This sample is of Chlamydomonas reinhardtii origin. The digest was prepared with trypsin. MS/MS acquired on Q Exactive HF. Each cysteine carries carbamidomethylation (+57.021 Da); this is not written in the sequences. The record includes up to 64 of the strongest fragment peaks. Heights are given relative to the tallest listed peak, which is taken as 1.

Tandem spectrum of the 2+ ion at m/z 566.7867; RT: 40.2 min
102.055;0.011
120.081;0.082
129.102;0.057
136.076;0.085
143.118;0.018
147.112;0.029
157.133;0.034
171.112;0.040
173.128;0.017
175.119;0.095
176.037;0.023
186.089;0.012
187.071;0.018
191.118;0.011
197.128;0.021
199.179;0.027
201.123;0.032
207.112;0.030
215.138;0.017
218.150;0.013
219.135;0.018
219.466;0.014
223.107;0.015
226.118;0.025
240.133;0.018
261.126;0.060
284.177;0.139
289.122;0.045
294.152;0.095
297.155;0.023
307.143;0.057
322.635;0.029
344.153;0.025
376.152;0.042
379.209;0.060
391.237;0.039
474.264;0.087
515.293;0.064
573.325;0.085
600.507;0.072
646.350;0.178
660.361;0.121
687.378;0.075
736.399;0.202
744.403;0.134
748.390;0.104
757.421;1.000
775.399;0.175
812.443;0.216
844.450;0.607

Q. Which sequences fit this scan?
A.
- [Formyl]-M[Oxidation]ISPSVLADR (0.90)

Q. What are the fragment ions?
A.
mz,ion
173.128,internal IS-CO
175.119,y1
176.037,b1
187.071,internal AD
201.123,internal IS
261.126,a2
289.122,b2
344.153,y3-NH3
376.152,b3
379.209,y7++
474.264,y4
573.325,y5
660.361,y6
757.421,y7
844.450,y8